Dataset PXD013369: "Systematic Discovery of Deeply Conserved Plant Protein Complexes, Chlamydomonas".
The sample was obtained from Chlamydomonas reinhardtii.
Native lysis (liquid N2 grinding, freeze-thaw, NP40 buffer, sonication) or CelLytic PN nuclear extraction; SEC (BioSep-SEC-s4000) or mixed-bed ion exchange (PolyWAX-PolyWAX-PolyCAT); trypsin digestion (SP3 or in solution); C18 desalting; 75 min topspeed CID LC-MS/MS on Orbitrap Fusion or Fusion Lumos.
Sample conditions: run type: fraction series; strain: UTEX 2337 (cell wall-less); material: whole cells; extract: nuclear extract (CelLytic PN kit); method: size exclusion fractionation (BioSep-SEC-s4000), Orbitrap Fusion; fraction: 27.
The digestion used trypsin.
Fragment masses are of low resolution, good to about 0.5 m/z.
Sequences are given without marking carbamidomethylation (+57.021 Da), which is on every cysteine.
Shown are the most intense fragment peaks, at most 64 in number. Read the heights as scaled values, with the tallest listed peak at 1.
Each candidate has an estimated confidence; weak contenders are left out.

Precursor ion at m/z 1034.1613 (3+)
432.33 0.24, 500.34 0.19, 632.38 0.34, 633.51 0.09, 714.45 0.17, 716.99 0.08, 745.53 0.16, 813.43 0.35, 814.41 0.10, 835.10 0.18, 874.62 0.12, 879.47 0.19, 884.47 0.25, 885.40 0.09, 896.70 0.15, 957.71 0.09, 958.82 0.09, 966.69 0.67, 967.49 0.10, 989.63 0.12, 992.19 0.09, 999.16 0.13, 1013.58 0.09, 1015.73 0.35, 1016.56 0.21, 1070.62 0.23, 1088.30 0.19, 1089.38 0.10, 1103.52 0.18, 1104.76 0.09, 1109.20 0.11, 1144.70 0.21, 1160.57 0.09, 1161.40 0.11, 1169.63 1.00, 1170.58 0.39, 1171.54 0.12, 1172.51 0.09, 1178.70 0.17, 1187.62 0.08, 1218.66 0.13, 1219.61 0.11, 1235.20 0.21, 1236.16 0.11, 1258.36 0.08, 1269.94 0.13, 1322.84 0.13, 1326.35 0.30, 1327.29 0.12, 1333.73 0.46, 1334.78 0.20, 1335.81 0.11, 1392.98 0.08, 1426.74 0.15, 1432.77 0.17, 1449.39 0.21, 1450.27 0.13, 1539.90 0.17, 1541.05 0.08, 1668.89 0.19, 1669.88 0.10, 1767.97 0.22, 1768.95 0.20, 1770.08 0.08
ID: [Acetyl]-ADEVEQVAEGVKELEVDDNDELSLDLGK
Estimated probability: 0.99
PTMs: acetylation on the N-terminus
Formula: C130H210N32O55
Theoretical neutral mass: 3099.4619 Da
Cleavages seen: 21 of 27
Measured neutral mass: 3099.462 Da
Order taken from the database: A1-V4, K12-E13, S23-L24, G27-K28
Explained peaks: 432.33 (y4) | 632.38 (y6) | 633.51 (y6 13C) | 714.45 (b6) | 716.99 (y13++) | 745.53 (y7) | 813.43 (b7) | 814.41 (b7 13C) | 835.10 (b15++) | 874.62 (y8) | 884.47 (b8 or b16++) | 957.71 (y17-H2O++) | 966.69 (y17++) | 989.63 (y9) | 1013.58 (b9) | 1070.62 (b10) | 1103.52 (y10) | 1109.20 (y20++) | 1144.70 (y21++) | 1169.63 (b11) | 1170.58 (b11 13C) | 1178.70 (b21++) | 1218.66 (y11) | 1219.61 (y11 13C) | 1235.20 (b22++) | 1258.36 (y23++) | 1322.84 (y24++) | 1326.35 (b24-H2O++) | 1333.73 (y12) | 1334.78 (y12 13C) | 1392.98 (b25++) | 1426.74 (b13) | 1432.77 (y13) | 1449.39 (b26++) | 1539.90 (b14) | 1541.05 (b14 13C) | 1668.89 (b15) | 1669.88 (b15 13C) | 1767.97 (b16) | 1768.95 (b16 13C)